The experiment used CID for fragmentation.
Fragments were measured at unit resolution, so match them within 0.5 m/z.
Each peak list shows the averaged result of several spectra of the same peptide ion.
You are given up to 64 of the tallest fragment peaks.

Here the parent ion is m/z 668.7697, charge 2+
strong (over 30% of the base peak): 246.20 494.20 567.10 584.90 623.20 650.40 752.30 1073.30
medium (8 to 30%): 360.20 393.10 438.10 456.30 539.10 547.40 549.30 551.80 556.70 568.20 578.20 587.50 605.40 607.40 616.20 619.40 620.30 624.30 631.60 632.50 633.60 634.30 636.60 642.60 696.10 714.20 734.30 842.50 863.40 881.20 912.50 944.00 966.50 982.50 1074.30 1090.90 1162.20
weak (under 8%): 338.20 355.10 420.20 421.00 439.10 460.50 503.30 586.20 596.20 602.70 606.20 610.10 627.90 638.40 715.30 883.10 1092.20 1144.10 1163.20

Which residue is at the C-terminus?
Arginine (R).

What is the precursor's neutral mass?
That works out to 1335.525 Da: (m/z − 1.00728) × 2.

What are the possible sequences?
Q[Gln->pyro-Glu]NETEEETM[Oxidation]AR
Confidence: 99%

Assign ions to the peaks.
246.20 [y2], 338.20 [b3-NH3], 355.10 [b3], 393.10 [y3], 438.10 [b4-H2O], 456.30 [b4], 494.20 [y4], 567.10 [b5-H2O], 568.20 [b5-H2O isotope], 584.90 [b5], 623.20 [y5], 624.30 [y5 isotope], 696.10 [b6-H2O], 714.20 [b6], 715.30 [b6 isotope], 734.30 [y6-H2O], 752.30 [y6], 881.20 [y7], 982.50 [y8], 1073.30 [b9-H2O], 1162.20 [b10], 1163.20 [b10 isotope]